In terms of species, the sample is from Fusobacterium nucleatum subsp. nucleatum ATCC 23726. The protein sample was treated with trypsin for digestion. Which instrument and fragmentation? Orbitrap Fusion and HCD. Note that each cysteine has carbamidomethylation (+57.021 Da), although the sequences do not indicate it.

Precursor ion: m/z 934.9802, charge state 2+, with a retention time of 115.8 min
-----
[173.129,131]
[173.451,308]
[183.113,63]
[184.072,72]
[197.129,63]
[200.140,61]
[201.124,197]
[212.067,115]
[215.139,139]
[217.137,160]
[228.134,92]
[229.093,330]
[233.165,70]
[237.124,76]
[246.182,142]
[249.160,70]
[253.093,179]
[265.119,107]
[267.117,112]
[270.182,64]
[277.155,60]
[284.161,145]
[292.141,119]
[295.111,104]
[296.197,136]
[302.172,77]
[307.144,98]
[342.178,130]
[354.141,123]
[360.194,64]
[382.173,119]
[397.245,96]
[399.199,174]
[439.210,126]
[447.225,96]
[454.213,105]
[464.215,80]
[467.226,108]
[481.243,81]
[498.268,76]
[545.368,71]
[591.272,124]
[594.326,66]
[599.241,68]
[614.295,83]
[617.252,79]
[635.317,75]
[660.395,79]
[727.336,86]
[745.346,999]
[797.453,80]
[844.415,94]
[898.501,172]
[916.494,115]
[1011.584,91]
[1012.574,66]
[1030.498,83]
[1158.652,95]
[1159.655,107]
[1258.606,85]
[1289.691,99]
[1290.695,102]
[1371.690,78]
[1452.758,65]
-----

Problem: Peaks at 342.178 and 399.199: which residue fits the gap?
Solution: The match is glycine (G): gap 57.021, residue mass 57.021.

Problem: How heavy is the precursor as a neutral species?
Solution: 1867.946 Da, the result of (m/z minus 1.00728) times 2.

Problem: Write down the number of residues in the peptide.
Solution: 16 residues in total.

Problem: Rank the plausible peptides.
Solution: NNLGVILDWVPGHFCK [99%]

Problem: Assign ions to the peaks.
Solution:
212.067 → b2-NH3
229.093 → b2
270.182 → internal LGV
292.141 → internal PGH
307.144 → y2
342.178 → b3
382.173 → b4-NH3
399.199 → b4
439.210 → internal PGHF
454.213 → y3
481.243 → b5-NH3
498.268 → b5
591.272 → y4
594.326 → b6-NH3
599.241 → internal PGHFC
745.346 → y6
844.415 → y7
1030.498 → y8
1258.606 → y10
1371.690 → y11
1452.758 → y12-H2O
Probably mixed in: LSLTYMFITHDLSVVK [z=2] - b2 201.124, y2 246.182, y5 545.368, y6 660.395, y7 797.453, y8 898.501, y9 1011.584, y10 1158.652, y11 1289.691